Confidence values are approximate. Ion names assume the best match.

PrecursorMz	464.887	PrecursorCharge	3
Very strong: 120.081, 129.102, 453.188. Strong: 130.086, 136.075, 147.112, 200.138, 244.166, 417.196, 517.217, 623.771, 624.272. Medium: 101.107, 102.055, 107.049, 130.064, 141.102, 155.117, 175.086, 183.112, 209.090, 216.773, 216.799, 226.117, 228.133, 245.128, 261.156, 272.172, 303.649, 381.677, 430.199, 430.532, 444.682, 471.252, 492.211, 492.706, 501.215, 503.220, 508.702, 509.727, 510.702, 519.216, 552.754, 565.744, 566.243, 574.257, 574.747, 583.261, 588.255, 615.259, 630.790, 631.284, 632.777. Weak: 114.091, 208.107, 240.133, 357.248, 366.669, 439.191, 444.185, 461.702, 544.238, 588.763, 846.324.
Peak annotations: 101.11 = imm K | 120.08 = imm F | 129.10 = y1-18 | 130.09 = y1-17 | 136.08 = imm Y | 147.11 = y1 | 200.14 = a2 | 228.13 = b2 | 261.16 = y2 | 444.19 = y7-18(2+) | 453.19 = y7(2+) | 471.25 = b4-17 | 501.22 = y8-17(2+) | 509.73 = y8(2+) | 574.26 = y9-18(2+) | 574.75 = y9-17(2+) | 583.26 = y9(2+) | 630.79 = y10-18(2+) | 631.28 = y10-17(2+)
Peptide call: NLFLTYDQVNK with a calcium ion in place of two protons (+37.947 Da); the site is not settled
P(correct): 90%

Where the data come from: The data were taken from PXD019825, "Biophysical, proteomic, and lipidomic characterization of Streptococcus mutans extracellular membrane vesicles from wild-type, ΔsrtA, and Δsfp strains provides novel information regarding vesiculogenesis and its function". The biological source of the sample is Streptococcus mutans serotype C. Sample conditions: material: cytoplasmic membrane; medium: Terleckyj defined medium; genotype: srtA deletion. Digest: trypsin. Spectra were acquired on Q Exactive HF.